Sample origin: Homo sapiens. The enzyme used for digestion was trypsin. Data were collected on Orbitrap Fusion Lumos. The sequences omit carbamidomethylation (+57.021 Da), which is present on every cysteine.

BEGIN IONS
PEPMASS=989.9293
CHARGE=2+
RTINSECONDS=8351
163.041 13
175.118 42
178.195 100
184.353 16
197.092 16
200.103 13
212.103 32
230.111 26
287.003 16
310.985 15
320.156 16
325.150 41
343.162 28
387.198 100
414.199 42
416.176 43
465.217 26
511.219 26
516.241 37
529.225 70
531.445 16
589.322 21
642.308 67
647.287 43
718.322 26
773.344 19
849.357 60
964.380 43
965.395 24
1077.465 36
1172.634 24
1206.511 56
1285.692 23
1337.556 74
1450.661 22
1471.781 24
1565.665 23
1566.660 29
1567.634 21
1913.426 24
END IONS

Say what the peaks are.
y1 175.118 | b2-18 197.092 | QA internal 200.103 | b3-18 325.150 | b3 343.162 | y3 387.198 | b4 414.199 | TQAD internal 416.176 | b5-18 511.219 | y4 516.241 | b5 529.225 | b6 642.308 | y5 647.287 | y6 718.322 | b7 773.344 | y7 849.357 | y8 964.380 | y9 1077.465 | y10 1206.511 | y11 1337.556 | y13 1565.665 | y13 M+1 1566.660

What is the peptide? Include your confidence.
[+42.0106]-ATQADLMELDMAMEPDR
Estimated probability: 0.99